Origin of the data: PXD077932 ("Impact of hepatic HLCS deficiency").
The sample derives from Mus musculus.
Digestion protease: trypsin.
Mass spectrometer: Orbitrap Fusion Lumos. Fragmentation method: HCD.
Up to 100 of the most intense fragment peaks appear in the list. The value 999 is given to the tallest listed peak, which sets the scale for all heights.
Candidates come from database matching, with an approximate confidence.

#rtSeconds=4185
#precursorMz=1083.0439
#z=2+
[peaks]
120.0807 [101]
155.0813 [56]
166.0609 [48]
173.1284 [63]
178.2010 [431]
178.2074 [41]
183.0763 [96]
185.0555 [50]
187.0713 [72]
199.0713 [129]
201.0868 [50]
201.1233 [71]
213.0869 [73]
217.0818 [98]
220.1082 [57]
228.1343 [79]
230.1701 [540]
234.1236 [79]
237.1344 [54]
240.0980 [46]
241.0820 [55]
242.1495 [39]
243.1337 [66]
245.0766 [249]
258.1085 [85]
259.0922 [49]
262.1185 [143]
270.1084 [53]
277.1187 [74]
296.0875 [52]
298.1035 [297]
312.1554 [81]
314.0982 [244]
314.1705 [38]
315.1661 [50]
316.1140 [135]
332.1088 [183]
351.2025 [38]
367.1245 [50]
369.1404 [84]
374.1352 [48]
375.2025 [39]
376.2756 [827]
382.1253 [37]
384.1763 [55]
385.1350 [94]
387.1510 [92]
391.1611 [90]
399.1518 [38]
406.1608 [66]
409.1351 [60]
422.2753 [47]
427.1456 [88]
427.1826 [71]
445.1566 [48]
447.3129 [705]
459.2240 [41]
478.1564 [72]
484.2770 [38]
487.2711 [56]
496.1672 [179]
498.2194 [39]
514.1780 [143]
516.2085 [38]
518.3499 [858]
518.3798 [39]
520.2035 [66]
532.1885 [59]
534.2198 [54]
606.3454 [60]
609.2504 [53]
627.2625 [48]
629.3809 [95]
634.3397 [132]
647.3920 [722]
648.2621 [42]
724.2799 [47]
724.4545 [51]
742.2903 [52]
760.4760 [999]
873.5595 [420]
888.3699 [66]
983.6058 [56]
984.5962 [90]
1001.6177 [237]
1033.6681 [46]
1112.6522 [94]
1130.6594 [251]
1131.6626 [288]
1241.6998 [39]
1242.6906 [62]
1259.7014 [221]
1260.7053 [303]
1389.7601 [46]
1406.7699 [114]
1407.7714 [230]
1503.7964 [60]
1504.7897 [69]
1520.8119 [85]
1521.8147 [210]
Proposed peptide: EADESLNFEEQILEAAK(tmt)
Conf.: 99%
Formula: C91[13C]4H150N21[15N]O35 | Calculated monoisotopic mass: 2164.0738 Da | Precursor error: -0.3 ppm | Residues the ladder does not order: E1-A2
Fragment ions: 120.0807 (immonium F) | 173.1284 (internal SL-CO) | 183.0763 (b2-H2O) | 187.0713 (internal AD) | 199.0713 (internal ES-H2O) | 201.0868 (b2) | 201.1233 (internal SL) | 217.0818 (internal ES) | 228.1343 (internal LN) | 230.1701 (cleaved tag) | 234.1236 (internal NF-CO) | 240.0980 (internal EQ-H2O) | 241.0820 (internal EE-H2O) | 242.1495 (internal QI) | 243.1337 (internal LE) | 245.0766 (internal DE) | 258.1085 (internal EQ) | 259.0922 (internal EE) | 262.1185 (internal NF) | 277.1187 (internal FE) | 298.1035 (b3-H2O) | 314.0982 (internal DES-H2O) | 314.1705 (internal LEA) | 315.1661 (internal SLN) | 316.1140 (b3) | 332.1088 (internal DES) | 369.1404 (internal EEQ-H2O) | 375.2025 (internal LNF) | 376.2756 (y1) | 387.1510 (internal EEQ) | 391.1611 (internal NFE) | 406.1608 (internal FEE) | 427.1456 (b4-H2O) | 445.1566 (b4) | 447.3129 (y2) | 484.2770 (internal EQIL) | 514.1780 (b5-H2O) | 518.3499 (y3) | 520.2035 (internal NFEE) | 532.1885 (b5) | 534.2198 (internal FEEQ) | 627.2625 (b6-H2O) | 629.3809 (y4-H2O) | 647.3920 (y4) | 742.2903 (b7-NH3) | 760.4760 (y5) | 873.5595 (y6) | 888.3699 (b8-H2O) | 983.6058 (y7-H2O) | 984.5962 (y7-NH3) | 1001.6177 (y7) | 1112.6522 (y8-H2O) | 1130.6594 (y8) | 1131.6626 (y8+i) | 1241.6998 (y9-H2O) | 1259.7014 (y9) | 1260.7053 (y9+i) | 1406.7699 (y10) | 1503.7964 (y11-NH3) | 1504.7897 (y11-NH3+i) | 1520.8119 (y11)